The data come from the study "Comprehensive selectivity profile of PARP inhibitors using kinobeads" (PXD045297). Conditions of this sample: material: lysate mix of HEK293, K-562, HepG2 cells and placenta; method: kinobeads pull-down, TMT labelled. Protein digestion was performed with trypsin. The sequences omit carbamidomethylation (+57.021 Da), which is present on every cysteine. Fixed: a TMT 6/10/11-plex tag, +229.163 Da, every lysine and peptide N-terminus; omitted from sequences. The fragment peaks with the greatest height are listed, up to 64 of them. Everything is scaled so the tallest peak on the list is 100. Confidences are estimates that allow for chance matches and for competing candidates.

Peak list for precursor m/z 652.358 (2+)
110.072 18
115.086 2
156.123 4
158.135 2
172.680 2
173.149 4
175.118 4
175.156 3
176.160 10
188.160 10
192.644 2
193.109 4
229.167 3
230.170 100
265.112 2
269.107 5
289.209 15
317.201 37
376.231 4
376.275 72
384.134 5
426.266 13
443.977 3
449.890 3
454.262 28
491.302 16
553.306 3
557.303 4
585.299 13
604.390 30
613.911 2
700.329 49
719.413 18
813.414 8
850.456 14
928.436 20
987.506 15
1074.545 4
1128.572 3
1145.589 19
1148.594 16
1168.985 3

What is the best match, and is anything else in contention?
{"SHMDIDK": 0.99}

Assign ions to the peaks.
376.275 y1, 491.302 y2, 604.390 y3, 719.413 y4, 850.456 y5, 987.506 y6, 317.201 b1, 454.262 b2, 585.299 b3, 700.329 b4, 813.414 b5, 928.436 b6, 289.209 a1, 426.266 a2, 557.303 a3, 269.107 internal HM, 384.134 internal HMD, 110.072 imm(H), 230.170 cleaved tag